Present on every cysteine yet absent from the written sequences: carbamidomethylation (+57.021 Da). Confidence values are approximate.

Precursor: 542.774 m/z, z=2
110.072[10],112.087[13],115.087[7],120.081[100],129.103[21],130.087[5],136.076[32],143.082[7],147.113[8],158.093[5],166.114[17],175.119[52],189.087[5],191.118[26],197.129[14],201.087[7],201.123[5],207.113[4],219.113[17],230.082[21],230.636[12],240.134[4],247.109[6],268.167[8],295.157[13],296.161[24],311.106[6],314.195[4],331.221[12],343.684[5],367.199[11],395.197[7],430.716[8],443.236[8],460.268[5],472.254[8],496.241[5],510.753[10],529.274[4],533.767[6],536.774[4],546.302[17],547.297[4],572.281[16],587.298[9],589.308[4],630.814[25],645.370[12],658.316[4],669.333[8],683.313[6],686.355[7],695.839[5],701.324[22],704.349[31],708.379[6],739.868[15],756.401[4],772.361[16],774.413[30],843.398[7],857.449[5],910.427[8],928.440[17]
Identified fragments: 112.087 [imm. R-NH3]; 158.093 [y1-NH3+]; 175.119 [y1+]; 197.129 [a2+]; 207.113 [b2-H2O+]; 268.167 [a3+]; 295.157 [y4++]; 296.161 [b3+]; 314.195 [y2-NH3+]; 331.221 [y2+]; 367.199 [b4+]; 395.197 [y6++]; 430.716 [y7++]; 443.236 [y3-NH3+]; 460.268 [y3+]; 496.241 [b5+]; 533.767 [precursor-H2O++]; 572.281 [y4-NH3+]; 589.308 [y4+]; 701.324 [y5-NH3+]; 772.361 [y6-NH3+]; 843.398 [y7-NH3+]; 910.427 [b8+]
Assignment: [Gln->pyro-Glu]-QLAAEEERR
How sure: 99%
PTMs: cyclisation to pyroglutamate on the N-terminus; Calculated mass: 1083.5309 Da; Source protein: Plectin (PLEC, Q15149); Location: 2111-2119; Protein's organism: Homo sapiens; Observed mass: 1083.533 Da

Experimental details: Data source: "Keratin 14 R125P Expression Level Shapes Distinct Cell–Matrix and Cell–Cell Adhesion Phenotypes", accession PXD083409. The analysed material came from Homo sapiens. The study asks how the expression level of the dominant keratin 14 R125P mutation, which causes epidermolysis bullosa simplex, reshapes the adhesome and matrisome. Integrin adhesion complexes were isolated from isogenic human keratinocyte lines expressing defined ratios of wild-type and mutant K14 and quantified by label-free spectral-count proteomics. Recorded for this sample: material: integrin adhesion complexes from keratinocytes; time: 72 h culture; extract: DTBP-crosslinked integrin adhesion complex isolation, in-gel trypsin digestion. Peptides were produced with trypsin as the protease. The spectra were recorded on Q Exactive HF.